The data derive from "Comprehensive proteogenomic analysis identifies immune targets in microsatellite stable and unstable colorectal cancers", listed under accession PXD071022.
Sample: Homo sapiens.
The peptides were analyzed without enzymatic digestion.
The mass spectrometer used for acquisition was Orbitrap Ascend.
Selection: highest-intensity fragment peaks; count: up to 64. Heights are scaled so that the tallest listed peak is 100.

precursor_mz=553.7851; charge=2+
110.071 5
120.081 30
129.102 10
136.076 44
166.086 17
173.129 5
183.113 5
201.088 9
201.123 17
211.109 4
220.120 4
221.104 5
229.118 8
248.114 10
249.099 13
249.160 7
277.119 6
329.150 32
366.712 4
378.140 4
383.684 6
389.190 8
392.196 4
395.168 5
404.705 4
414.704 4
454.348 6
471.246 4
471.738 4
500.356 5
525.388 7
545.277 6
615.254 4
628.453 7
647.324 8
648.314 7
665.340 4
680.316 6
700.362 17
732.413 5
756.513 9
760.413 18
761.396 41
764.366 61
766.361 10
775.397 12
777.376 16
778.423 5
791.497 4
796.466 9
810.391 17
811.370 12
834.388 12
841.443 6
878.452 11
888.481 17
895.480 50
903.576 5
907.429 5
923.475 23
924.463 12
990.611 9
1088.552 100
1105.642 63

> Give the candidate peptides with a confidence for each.
QHEKAALYF
Confidence: confident, 99%

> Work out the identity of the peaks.
136.076: Y immonium; 761.396: b(7)-NH3; 329.150: y(2); 120.081: F immonium; 923.475: b(8)-H2O; 760.413: b(7)-H2O; 166.086: y(1); 249.099: b(2)-NH3; 924.463: b(8)-NH3; 248.114: b(2)-H2O; 647.324: b(6)-H2O; 648.314: b(6)-NH3; 841.443: y(7); 545.277: parent-NH3++; 778.423: b(7); 110.071: H immonium; 395.168: b(3); 378.140: b(3)-NH3; 471.246: b(8)++; 665.340: b(6)